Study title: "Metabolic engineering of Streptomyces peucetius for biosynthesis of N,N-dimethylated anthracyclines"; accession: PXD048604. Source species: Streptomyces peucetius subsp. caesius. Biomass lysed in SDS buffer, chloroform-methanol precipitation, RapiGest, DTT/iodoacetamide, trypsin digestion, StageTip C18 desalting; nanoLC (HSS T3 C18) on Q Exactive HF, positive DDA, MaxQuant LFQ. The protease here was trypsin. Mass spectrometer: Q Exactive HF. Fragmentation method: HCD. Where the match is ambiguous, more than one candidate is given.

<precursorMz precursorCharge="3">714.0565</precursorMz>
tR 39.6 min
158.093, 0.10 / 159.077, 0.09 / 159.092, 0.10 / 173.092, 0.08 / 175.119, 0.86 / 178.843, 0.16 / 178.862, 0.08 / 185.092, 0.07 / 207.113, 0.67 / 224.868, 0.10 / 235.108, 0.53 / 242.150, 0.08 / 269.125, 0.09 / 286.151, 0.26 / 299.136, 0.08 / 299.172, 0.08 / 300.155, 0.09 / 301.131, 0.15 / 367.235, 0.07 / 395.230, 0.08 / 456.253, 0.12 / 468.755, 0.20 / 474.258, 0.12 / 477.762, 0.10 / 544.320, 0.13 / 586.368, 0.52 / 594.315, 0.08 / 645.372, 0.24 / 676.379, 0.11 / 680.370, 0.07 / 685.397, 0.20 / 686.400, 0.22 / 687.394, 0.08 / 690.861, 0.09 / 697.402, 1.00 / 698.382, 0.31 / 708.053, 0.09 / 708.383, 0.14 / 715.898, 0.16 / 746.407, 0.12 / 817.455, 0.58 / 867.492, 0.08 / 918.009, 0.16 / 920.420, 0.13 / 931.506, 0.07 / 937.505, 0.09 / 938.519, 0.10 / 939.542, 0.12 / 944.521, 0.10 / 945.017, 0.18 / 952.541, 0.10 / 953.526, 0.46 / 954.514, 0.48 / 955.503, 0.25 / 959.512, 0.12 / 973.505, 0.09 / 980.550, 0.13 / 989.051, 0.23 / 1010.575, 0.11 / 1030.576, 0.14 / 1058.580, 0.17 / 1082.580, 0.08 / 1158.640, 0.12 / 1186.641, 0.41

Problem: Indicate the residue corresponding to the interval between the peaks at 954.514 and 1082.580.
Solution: Gap of 128.066 observed, consistent with residue mass 128.059 for glutamine (Q).

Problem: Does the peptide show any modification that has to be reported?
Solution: No modification to report.

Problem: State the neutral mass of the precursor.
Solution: Neutral mass: 2139.148 Da; formula: (m/z − 1.00728) × 3.

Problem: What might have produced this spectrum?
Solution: YAATLRPWVQHTATNAALR
Estimated probability: 99%

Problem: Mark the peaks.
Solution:
158.093: y1-17
159.092: immonium W
173.092: internal AT
175.119: y1
207.113: a2
235.108: b2
468.755: y9-18^2
477.762: y9^2
544.320: y5
645.372: y6
676.379: b6
708.053: precursor-18^3
708.383: precursor-17^3
817.455: y8
867.492: y15^2
918.009: y16^2
944.521: y17-18^2
945.017: y17-17^2
953.526: y17^2
954.514: y9
959.512: b8
989.051: y18^2
1058.580: b9
1082.580: y10
1158.640: a10
1186.641: b10

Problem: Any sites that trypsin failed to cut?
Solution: No missed cleavages.

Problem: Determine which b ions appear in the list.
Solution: b2, b6, b8, b9 and b10.